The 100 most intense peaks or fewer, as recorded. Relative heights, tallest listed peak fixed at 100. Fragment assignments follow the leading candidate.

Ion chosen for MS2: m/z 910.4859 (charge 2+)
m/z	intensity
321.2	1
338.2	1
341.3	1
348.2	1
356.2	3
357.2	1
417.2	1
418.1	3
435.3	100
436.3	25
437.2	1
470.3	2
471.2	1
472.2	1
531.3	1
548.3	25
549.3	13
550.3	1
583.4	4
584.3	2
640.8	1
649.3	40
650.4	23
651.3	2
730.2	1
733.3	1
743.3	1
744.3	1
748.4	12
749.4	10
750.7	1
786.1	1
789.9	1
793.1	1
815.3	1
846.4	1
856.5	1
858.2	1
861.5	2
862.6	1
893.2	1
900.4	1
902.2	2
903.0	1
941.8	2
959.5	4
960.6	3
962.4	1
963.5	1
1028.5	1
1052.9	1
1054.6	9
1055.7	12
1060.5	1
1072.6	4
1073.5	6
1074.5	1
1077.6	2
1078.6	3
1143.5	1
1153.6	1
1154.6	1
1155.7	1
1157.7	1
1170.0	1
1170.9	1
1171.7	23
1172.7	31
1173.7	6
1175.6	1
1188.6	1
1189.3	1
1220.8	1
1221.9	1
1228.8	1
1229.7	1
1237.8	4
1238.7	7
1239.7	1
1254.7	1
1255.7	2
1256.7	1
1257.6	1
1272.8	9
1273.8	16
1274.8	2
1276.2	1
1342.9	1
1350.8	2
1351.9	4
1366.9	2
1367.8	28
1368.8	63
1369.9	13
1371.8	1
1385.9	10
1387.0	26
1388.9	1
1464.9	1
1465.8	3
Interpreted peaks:
m/z 356.2: b3
m/z 357.2: b3 isotope
m/z 435.3: y3
m/z 436.3: y3 isotope
m/z 548.3: y4
m/z 583.4: b5
m/z 584.3: b5 isotope
m/z 649.3: y5
m/z 748.4: y6
m/z 861.5: y7
m/z 862.6: y7 isotope
m/z 959.5: b8
m/z 960.6: b8 isotope
m/z 1054.6: b9-H2O
m/z 1055.7: b9-NH3
m/z 1072.6: b9
m/z 1077.6: y9
m/z 1171.7: b10
m/z 1237.8: y10
m/z 1255.7: b11-NH3
m/z 1256.7: b11-NH3 isotope
m/z 1272.8: b11
m/z 1367.8: b12-H2O
m/z 1368.8: b12-NH3
m/z 1369.9: b12-NH3 isotope
m/z 1385.9: b12
m/z 1465.8: b13-NH3
Peptide call: (ac)-SLLNLC(cam)DTLVTLPYR (secure)
Modifications: acetylation on the N-terminus and carbamidomethylation on C6 | Molecular formula: C81H134N20O25S | Intensity explained: 67% | Cleavages seen: 8 of 14 | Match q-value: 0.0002 | Species: Paratrimastix pyriformis | Observed mass: 1818.957 Da

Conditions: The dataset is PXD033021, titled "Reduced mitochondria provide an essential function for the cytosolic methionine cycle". Sample origin: Paratrimastix pyriformis. The sample: material: cells; tmt channels: differential centrifugation subcellular fractions (LOPIT). Peptides were generated by digestion with trypsin. Instrument: Orbitrap Fusion; fragmentation: CID. Fragment m/z values are accurate only to about 0.5.